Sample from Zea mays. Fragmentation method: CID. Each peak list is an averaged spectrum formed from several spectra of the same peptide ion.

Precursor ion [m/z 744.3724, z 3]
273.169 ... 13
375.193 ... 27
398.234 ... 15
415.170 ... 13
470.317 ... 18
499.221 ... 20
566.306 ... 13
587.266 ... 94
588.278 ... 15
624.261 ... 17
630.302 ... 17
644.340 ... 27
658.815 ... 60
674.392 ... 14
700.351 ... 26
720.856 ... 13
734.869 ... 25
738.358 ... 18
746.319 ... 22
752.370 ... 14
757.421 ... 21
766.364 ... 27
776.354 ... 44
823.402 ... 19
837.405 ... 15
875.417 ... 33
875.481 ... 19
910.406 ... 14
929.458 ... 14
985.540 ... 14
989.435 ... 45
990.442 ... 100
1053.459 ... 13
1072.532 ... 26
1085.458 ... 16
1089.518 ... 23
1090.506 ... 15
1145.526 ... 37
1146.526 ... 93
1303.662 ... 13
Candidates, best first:
- QRPVYLLNYSC[Carbamidomethyl]HLPDAER [strong, 90%]
PTMs: carbamidomethylation on C11
Calculated monoisotopic mass: 2230.0953 Da
Explained intensity: 28%
Stretches of unproven order: Q1-Y5, L7-N8, Y9-S10, P14-D15, A16-R18
Explained peaks:
273.169 ... 13 (n/a)
375.193 ... 27 (y3)
398.234 ... 15 (n/a)
415.170 ... 13 (n/a)
470.317 ... 18 (n/a)
499.221 ... 20 (y8^2)
566.306 ... 13 (n/a)
587.266 ... 94 (y5)
588.278 ... 15 (y5 iso1)
624.261 ... 17 (y10^2)
630.302 ... 17 (n/a)
644.340 ... 27 (b5)
658.815 ... 60 (n/a)
674.392 ... 14 (n/a)
700.351 ... 26 (y6)
720.856 ... 13 (n/a)
734.869 ... 25 (n/a)
738.358 ... 18 (parent-H2O^3)
746.319 ... 22 (n/a)
752.370 ... 14 (n/a)
757.421 ... 21 (b6)
766.364 ... 27 (b12^2)
776.354 ... 44 (n/a)
823.402 ... 19 (n/a)
837.405 ... 15 (y7)
875.417 ... 33 (n/a)
875.481 ... 19 (n/a)
910.406 ... 14 (n/a)
929.458 ... 14 (n/a)
985.540 ... 14 (n/a)
989.435 ... 45 (n/a)
990.442 ... 100 (n/a)
1053.459 ... 13 (n/a)
1072.532 ... 26 (n/a)
1085.458 ... 16 (n/a)
1089.518 ... 23 (n/a)
1090.506 ... 15 (n/a)
1145.526 ... 37 (n/a)
1146.526 ... 93 (n/a)
1303.662 ... 13 (n/a)